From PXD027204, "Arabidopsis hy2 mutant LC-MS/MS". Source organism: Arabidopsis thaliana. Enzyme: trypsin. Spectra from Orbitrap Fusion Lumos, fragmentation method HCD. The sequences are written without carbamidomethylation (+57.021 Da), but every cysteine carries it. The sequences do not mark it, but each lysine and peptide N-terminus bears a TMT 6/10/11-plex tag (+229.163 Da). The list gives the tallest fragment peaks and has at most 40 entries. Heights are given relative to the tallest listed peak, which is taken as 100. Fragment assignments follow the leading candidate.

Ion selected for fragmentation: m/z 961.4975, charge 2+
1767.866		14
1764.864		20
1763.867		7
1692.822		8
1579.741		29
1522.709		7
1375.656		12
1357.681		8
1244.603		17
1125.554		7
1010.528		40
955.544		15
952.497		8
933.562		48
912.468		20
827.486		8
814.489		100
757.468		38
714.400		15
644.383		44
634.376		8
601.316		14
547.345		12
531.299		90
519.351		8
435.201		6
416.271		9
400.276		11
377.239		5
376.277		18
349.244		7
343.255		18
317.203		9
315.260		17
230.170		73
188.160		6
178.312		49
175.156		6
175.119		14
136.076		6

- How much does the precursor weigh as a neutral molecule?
  1920.980 Da, calculated as (m/z − 1.00728) × 2.

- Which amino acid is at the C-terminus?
  That is arginine (R).

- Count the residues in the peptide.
  It contains 15 residues.

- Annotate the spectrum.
  y1	175.12
y9	1010.53
y10	1125.55
y12	1375.66
y13	1522.71
y14	1579.74
b1	343.26
b2	400.28
b3	547.35
b4	634.38
b6	912.47
b10	1244.60
b11	1357.68
y3-NH3	435.20
a1	315.26
a3	519.35
prec-H2O^2+	952.50
imm(Y)	136.08
tag ion	230.17

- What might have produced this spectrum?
    IGFSYDSSSALLNYR (near certain)

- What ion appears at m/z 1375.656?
  m/z 1375.656 is assigned as y12, that is, the last 12 residues (SYDSSSALLNYR), charge 1+.